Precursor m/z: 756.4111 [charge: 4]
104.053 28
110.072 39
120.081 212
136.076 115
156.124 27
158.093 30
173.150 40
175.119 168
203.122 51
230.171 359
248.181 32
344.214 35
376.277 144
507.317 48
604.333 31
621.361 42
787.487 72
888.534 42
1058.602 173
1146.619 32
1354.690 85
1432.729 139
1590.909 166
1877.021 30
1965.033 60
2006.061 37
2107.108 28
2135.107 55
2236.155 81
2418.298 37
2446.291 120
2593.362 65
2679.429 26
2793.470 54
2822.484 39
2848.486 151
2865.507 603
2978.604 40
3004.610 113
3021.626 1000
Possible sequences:
* [TMT6plex]-NGANK[TMT6plex]DMQDSK[TMT6plex]EETPLFLAAR [almost certain, 99%]
Formula: C122[13C]12H219N32[15N]3O41S; Calculated monoisotopic mass: 3021.6162 Da; Precursor error: -0.3 ppm; Cleavages seen: 10 of 20; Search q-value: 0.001; Protein match: Neurogenic locus notch homolog protein 3 (NOTCH3, Q9UM47); Location: 1961-1981
Marked peaks:
imm(M)	104.05
imm(F)	120.08
y1-NH3	158.09
y1	175.12
cleaved tag	230.17
b1	344.21
internal-K[TMT6plex]DM	604.33
y7	787.49
y8	888.53
b6	1058.60
y10	1146.62
b9	1432.73
y12	1590.91
b11	1877.02
y15	1965.03
b12	2006.06
a13	2107.11
b13	2135.11
b14	2236.16
a16	2418.30
b16	2446.29
b17	2593.36
y20	2679.43

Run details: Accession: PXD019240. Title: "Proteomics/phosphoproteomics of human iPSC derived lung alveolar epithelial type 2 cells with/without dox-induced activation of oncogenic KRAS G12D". The sample comes from Homo sapiens. Conditions of this sample: strain: iPSC line with NKX2-1 GFP and SFTPC tdTomato reporters; material: iPSC-derived alveolar epithelial type 2 cells; genotype: doxycycline-inducible KRAS G12D in AAVS1; extract: whole proteome; tmt mix: doxycycline vs vehicle. Cleaved with trypsin. Measured on Q Exactive HF-X. The peak lists were processed by MaxQuant, which moves fragments of known charge to their 1+ m/z.